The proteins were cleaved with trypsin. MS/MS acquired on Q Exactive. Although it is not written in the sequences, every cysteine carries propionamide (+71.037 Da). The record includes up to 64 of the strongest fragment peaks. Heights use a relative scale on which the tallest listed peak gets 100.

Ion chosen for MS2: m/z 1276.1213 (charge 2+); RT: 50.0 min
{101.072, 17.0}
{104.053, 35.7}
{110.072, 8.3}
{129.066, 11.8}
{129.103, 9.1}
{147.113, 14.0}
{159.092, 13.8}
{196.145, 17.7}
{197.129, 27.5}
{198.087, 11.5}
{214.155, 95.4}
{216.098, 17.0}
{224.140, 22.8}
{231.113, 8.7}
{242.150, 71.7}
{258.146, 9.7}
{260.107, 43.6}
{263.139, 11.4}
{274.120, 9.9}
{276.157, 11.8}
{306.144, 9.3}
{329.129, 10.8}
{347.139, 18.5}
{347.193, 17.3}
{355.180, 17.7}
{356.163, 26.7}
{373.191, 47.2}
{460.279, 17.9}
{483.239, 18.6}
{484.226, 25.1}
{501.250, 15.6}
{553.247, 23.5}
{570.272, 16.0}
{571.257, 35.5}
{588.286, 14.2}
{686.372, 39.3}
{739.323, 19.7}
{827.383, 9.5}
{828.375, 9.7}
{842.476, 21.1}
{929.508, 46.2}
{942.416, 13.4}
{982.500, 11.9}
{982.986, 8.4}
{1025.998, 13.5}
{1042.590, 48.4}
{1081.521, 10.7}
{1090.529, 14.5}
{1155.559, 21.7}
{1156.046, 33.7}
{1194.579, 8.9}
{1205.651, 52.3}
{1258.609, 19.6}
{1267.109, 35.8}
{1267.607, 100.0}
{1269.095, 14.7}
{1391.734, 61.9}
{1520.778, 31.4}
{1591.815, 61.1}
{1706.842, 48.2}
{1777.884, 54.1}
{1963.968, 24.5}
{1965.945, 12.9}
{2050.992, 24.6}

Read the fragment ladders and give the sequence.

The neutral mass is 2550.228 Da for the 2+ precursor at m/z 1276.1213.

We read the y series from the C-terminus, starting from water plus a proton (19.018):
y1 147.113: +128.095 = K
y2 276.157: +129.044 = E
y3 347.193: +71.036 = A
y4 460.279: +113.086 = L/I
y6 686.372: +226.093 = a gap that could be E + P
y7 842.476: +156.104 = R
y8 929.508: +87.032 = S
y9 1042.590: +113.082 = L/I
y10 1205.651: +163.061 = Y
y11 1391.734: +186.083 = W
y12 1520.778: +129.044 = E
y13 1591.815: +71.037 = A
y14 1706.842: +115.027 = D
y15 1777.884: +71.042 = A
y16 1963.968: +186.084 = W
y17 2050.992: +87.024 = S
MH+ - last y ion: 500.24 = a gap of unknown composition

With a proton (1.007) as the starting point, the b ladder from the N-terminus reads:
b2 242.150: +241.143 = a gap that could be L/I + Q
b3 373.191: +131.041 = M
b4 501.250: +128.059 = Q
b5 588.286: +87.036 = S

Together the steps give <241.143>MQSWADAEWYLSR<226.093>LAEK, with each open stretch written as its mass. Read L as L or I.

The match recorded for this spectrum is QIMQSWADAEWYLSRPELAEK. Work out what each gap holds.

Gap 241.143 -> QI (241.143)
Gap 226.093 -> PE (226.095)
Peptide mass: 2550.221 Da (calculated).

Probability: 99%
Fragment matches: precursor-17(2+) (1267.607); a2 (214.155); b2 (242.150); y11 (1391.734); y13 (1591.815); y15 (1777.884); y10 (1205.651); y9 (1042.590); y14 (1706.842); b3 (373.191); y8 (929.508); int. MQ (260.107); y6 (686.372); precursor-18(2+) (1267.109); imm(M) (104.053); b5-17 (571.257); y12 (1520.778); b3-17 (356.163); b4-17 (484.226); y17 (2050.992); y16 (1963.968); b2-18 (224.140); y19(2+) (1155.559); y7 (842.476); b4-18 (483.239); int. MQS (347.139); y4 (460.279); b3-18 (355.180); y3 (347.193); a1 (101.072); int. QS (216.098); b5-18 (570.272); b4 (501.250); b5 (588.286); y1 (147.113); imm(W) (159.092); y17(2+) (1025.998); b8-18 (942.416); y2 (276.157); int. QS-18 (198.087); int. MQS-18 (329.129); y18-17(2+) (1081.521); int. SW (274.120); y2-18 (258.146); b7-17 (828.375); b7-18 (827.383); y1-18 (129.103)